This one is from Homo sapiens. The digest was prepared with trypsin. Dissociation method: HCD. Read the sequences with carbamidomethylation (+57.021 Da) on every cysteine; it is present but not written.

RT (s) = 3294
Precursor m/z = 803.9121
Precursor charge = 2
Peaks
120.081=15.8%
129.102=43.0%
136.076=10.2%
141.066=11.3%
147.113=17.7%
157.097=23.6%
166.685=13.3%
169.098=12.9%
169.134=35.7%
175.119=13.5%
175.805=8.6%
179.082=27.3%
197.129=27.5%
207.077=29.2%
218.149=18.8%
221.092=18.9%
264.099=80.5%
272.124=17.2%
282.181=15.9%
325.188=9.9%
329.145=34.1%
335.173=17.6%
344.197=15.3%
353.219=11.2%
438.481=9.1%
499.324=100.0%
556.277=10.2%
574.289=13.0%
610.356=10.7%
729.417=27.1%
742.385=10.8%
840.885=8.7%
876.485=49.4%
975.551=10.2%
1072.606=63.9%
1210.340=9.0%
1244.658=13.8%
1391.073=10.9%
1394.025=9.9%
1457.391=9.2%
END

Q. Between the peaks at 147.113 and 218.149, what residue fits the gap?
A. Difference 71.036, in line with alanine (A) (residue mass 71.037).

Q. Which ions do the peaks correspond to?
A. 499.324 = y5, 264.099 = b2, 1072.606 = y10, 876.485 = y8, 129.102 = y1-H2O, 169.134 = PV-CO internal, 329.145 = GVGD internal, 207.077 = b1, 197.129 = PV internal, 179.082 = a1, 729.417 = y7, 157.097 = GV internal, 218.149 = y2, 147.113 = y1, 335.173 = a3, 272.124 = VGD internal, 282.181 = PAI internal, 120.081 = imm(F), 344.197 = PVF internal, 1244.658 = y12, 574.289 = PVFTE internal, 169.098 = PA internal, 353.219 = PAIA internal, 610.356 = y6-H2O, 136.076 = imm(Y), 975.551 = y9

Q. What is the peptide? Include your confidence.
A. [+43.0058]-YGVGDPVFTEPAIAK
Estimated probability: 0.99
Not ruled out: none

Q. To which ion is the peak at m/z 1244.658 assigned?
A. m/z 1244.658 is assigned as y12, that is, the last 12 residues (GDPVFTEPAIAK), charge 1+.

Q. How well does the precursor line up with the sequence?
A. The calculated m/z equals 803.9092; accordingly, the error equals +3.6 ppm.

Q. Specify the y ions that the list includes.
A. y1, y2, y5, y7, y8, y9, y10 and y12.